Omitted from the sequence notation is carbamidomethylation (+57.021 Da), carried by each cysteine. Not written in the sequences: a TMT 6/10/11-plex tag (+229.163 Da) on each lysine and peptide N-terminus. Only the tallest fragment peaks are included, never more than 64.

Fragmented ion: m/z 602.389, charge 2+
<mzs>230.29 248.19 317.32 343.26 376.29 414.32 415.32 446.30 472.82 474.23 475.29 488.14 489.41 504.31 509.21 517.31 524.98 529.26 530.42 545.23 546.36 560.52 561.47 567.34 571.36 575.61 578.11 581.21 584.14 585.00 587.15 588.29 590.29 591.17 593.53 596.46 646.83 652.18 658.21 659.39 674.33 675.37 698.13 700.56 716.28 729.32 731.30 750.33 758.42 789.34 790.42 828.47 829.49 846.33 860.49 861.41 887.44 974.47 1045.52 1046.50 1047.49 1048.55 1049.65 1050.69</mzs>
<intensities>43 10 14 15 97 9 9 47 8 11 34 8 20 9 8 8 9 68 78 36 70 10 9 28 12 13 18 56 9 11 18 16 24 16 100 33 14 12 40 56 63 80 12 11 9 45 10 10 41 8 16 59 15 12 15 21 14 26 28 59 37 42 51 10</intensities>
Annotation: y1+ +K 376.29 | y2+ +V 475.29 | y3+ +A 546.36 | y4+ +L 659.39 | y5+ +V 758.42 | y6+ +E 887.44 | b2+ +SE 446.30 | b3+ +V 545.23 | b4+ +L 658.21 | b5+ +A 729.32 | b6+ +V 828.47 | a3+ 517.31 | parent-H2O++ 593.53 | b6+ iso1 829.49
Interpretation: SEVLAVK
ID confidence: 99%
Chemical formula: C49[13C]8H100N10[15N]2O15; Share of listed intensity explained: 37%; Species: Mus musculus; Neutral mass: 1202.763 Da

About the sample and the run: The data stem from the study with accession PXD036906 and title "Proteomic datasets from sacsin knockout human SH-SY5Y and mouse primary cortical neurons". In terms of species, the sample is from Mus musculus. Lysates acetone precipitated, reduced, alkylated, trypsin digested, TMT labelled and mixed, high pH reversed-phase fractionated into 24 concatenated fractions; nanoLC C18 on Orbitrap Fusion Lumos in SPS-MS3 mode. The peptides come from proteins digested with trypsin. Which fragmentation method? CID. Expect fragment mass errors of up to 0.5 m/z.